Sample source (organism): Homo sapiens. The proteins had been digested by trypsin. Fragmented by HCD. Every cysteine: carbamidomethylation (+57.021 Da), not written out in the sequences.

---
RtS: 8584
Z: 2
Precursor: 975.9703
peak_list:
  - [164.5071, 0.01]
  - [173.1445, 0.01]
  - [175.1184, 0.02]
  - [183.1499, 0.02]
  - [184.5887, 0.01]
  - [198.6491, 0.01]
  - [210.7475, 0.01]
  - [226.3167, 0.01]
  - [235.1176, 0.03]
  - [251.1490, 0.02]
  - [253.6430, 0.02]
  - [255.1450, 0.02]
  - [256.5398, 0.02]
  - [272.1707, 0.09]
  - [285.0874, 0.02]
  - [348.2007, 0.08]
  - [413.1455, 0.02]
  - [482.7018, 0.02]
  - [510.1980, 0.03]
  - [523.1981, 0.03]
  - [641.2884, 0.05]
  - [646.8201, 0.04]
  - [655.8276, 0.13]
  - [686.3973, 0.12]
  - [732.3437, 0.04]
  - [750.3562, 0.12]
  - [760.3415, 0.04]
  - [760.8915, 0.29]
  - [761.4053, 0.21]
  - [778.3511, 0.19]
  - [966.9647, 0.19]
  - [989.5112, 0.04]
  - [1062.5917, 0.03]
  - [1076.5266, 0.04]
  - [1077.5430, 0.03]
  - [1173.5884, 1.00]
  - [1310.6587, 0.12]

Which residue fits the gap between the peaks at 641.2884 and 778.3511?
Peak-to-peak difference 137.0627; matches histidine (H), residue mass 137.0589.

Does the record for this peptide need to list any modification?
No, there is none to report.

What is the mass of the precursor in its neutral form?
The expression (m/z − 1.00728) × 2 evaluates to 1949.926 Da.

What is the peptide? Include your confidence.
1. EWDPLHPSSTDMALVPR (99%)

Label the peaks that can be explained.
1173.5884 y11 | 760.8915 y14^2 | 778.3511 b6 | 966.9647 precursor-H2O^2 | 655.8276 y12^2 | 750.3562 a6 | 1310.6587 y12 | 686.3973 y6 | 272.1707 y2 | 348.2007 internal PLH | 641.2884 b5 | 989.5112 y9 | 646.8201 y12-H2O^2 | 760.3415 b6-H2O | 1076.5266 y10 | 510.1980 b4-H2O | 235.1176 internal HP | 175.1184 y1 | 413.1455 b3-H2O | 255.1450 y2-NH3 | 251.1490 internal LH